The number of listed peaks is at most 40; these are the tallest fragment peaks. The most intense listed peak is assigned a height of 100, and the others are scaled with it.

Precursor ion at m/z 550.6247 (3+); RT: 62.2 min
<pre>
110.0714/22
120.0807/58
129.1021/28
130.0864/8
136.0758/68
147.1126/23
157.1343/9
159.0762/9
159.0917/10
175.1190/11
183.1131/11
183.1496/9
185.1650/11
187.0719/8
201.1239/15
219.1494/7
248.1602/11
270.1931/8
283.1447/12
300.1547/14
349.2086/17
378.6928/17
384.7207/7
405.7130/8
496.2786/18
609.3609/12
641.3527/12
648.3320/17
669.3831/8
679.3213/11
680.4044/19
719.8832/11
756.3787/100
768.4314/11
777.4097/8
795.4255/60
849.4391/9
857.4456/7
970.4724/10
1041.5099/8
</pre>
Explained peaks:
m/z 147.11: y1 +K
m/z 248.16: y2 +T
m/z 349.21: y3 +T
m/z 496.28: y4 +F
m/z 609.36: y5 +L
m/z 680.40: y6 +A
m/z 795.43: y7 +D
m/z 270.19: b2 +LR
m/z 641.35: b5 +AWN
m/z 756.38: b6 +D
m/z 378.69: b6++
m/z 970.47: b8 +VD
m/z 1041.51: b9 +A
m/z 129.10: y1-H2O
m/z 130.09: y1-NH3
m/z 777.41: y7-H2O
m/z 159.08: int(DA-CO)
m/z 187.07: int(DA)
m/z 300.15: int(DAL)
m/z 120.08: immonium F
m/z 159.09: immonium W
Candidate peptides:
1. LRAWNDVDALFTTK - 0.99
Theoretical neutral mass: 1648.8573 Da
Mass error: -3.0 ppm
Explained intensity: 64%
Backbone bonds with an ion: 10 of 13
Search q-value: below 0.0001
Precursor neutral mass: 1648.852 Da

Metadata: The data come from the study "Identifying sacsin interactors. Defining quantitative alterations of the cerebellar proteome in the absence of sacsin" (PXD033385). Species listed for the study: Homo sapiens and Mus musculus. Sample conditions: strain: C57BL/6; material: cerebellum; genotype: Sacs knockout; extract: whole tissue lysate (8 M urea); method: Orbitrap Exploris 480. For digestion, trypsin was used. How were the ions fragmented? By HCD.